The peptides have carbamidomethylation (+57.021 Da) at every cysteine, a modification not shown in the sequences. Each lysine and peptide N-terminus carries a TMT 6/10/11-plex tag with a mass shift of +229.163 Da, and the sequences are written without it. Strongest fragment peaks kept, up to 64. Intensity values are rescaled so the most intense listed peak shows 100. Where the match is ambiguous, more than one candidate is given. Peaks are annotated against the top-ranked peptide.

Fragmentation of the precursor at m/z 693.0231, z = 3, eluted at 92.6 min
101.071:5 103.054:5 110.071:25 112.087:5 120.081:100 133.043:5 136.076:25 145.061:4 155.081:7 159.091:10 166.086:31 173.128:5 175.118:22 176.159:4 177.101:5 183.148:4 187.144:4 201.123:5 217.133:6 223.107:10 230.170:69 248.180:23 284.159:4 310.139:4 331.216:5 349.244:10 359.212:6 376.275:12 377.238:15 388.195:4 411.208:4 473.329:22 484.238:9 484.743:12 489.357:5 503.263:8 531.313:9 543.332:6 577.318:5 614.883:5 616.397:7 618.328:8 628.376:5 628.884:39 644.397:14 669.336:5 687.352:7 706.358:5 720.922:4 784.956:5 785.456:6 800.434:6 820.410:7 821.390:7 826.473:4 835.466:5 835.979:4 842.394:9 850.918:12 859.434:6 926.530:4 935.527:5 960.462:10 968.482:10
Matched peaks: none
Candidate sequences: unassigned
Precursor neutral mass: 2076.047 Da

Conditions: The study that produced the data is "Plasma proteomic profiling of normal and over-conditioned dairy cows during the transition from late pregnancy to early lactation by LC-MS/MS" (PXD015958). The biological source of the sample is Bos taurus. The sample: strain: Holstein; material: blood plasma. The digesting enzyme was trypsin. Source instrument: Q Exactive Plus.